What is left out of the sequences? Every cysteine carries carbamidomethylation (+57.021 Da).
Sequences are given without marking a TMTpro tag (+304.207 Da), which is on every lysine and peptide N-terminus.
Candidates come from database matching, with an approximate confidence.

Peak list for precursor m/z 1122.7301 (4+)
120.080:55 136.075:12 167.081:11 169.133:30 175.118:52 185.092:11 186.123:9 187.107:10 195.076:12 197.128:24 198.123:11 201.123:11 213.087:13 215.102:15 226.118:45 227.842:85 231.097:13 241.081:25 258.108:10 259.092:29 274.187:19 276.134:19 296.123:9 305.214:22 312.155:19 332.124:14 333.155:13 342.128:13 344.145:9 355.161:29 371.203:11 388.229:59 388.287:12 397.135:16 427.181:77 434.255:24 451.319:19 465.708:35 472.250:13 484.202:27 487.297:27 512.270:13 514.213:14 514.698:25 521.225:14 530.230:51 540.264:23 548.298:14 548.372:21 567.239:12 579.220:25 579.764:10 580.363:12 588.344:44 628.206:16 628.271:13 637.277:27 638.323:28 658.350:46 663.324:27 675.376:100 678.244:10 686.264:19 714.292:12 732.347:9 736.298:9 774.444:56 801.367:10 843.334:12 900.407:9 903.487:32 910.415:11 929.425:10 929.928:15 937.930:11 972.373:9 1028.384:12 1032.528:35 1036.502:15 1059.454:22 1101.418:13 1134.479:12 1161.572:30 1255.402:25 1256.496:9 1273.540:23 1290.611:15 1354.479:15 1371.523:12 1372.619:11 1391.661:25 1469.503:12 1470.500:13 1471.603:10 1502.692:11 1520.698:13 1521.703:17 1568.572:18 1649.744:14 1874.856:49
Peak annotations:
120.08 F immonium
167.08 int(SP-H2O)
169.13 int(PV-CO)
175.12 y1
185.09 int(SP)
187.11 int(VS)
197.13 int(PV)
198.12 int(PQ-CO)
201.12 int(TV)
213.09 int(ET-H2O)
215.10 int(VD)
226.12 int(PQ)
231.10 int(ET)
241.08 int(EE-H2O)
258.11 int(QE)
259.09 int(EE)
274.19 y2
276.13 int(FQ)
305.21 tag ion
312.16 int(PVD)
333.16 int(FQG)
344.15 int(EVD)
355.16 int(PQE)
371.20 y3-NH3
388.23 y3
427.18 int(PVDD)
434.26 b1
484.20 int(PQEE)
487.30 y4
540.26 int(PVDDI)
548.30 b2
588.34 y5
658.35 y6-NH3
663.32 b3
675.38 y6
714.29 int(PQEETE)
732.35 b4-H3PO4
774.44 y7
903.49 y8
929.43 y16-NH3 2+
929.93 y16-NH3 2+ 13C
937.93 y16 2+
1028.38 b6-H3PO4
1032.53 y9
1161.57 y10
1255.40 b7
1256.50 b8-H3PO4
1290.61 y11
1354.48 b8
1371.52 b9-H3PO4
1391.66 y12
1469.50 b9
1470.50 b9 13C
1502.69 y13-H2O
1520.70 y13
1521.70 y13 13C
1568.57 b10
1649.74 y14
1874.86 y16
What it could be:
1. ENDS[Phospho]S[Phospho]EEVDVFQGSSPVDDIPQEETEEEEVSTVNVR (99%)
Modifications: phosphorylation on S4 and phosphorylation on S5
Calculated monoisotopic mass: 4486.8911 Da
Precursor error: +0.1 ppm
Explained intensity: 67%
Bond coverage: 22 of 35
From protein: Sister chromatid cohesion protein PDS5 homolog B (PDS5B, Q9NTI5)
Organism: Homo sapiens
Order taken from the database: S4-E7, F11-I20, P21-Q22

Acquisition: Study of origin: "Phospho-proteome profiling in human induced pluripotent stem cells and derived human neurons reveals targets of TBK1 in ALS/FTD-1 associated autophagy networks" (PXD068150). Organism of origin: Homo sapiens. Conditions of this sample: method: TMTpro 18-plex, Orbitrap HCD MS2. enzyme=trypsin. Fragmentation | HCD.